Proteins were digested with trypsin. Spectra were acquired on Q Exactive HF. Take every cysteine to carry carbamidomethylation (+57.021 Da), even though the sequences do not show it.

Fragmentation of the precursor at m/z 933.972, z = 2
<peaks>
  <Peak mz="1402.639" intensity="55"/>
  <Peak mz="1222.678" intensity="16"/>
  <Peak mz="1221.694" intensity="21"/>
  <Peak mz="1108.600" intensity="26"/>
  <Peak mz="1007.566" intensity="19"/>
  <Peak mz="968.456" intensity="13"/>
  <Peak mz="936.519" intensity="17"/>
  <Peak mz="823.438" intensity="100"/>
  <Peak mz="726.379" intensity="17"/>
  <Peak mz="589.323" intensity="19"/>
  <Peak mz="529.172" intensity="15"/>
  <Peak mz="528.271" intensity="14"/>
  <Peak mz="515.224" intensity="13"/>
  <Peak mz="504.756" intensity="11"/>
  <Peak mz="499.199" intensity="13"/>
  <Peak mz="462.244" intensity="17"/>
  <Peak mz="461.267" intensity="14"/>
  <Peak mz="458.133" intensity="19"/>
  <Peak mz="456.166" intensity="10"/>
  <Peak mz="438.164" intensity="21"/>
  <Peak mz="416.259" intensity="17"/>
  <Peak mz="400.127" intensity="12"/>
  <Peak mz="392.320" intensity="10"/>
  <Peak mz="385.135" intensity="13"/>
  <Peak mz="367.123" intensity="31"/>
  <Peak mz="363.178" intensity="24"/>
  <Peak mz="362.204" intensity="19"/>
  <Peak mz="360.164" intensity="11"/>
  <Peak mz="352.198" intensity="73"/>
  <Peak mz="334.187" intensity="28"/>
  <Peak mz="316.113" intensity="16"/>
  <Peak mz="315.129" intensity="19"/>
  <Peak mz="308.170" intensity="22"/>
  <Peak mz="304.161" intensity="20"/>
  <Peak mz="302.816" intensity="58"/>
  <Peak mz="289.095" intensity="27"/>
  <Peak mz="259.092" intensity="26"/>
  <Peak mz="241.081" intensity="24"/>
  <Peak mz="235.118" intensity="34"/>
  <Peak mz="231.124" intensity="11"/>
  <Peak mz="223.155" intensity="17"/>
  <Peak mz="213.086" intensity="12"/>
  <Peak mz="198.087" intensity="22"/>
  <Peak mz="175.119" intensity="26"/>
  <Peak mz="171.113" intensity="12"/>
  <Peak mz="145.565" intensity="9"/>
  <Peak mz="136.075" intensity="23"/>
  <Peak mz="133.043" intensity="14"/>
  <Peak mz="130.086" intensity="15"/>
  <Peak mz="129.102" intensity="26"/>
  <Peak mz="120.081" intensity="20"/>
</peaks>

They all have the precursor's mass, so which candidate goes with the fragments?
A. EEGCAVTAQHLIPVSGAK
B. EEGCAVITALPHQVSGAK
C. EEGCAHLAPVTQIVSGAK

The peptide is EEGCAVITALPHQVSGAK (B). Matched b and y ions: 5 for A, 11 for B and 4 for C.

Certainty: confident
Peak labels: {"y8": 823.438, "internal-GCA": 289.095, "y1-H2O": 129.102, "b2": 259.092, "y11": 1108.600, "internal-PHQ": 363.178, "b2-H2O": 241.081, "y12": 1221.694, "y10": 1007.566, "b4-H2O": 458.133, "y6": 589.323, "y4": 362.204, "internal-PHQV": 462.244, "y7": 726.379, "y9": 936.519, "b3": 316.113, "y1-NH3": 130.086, "b5-H2O": 529.172, "y5": 461.267, "C(cam) immonium": 133.043}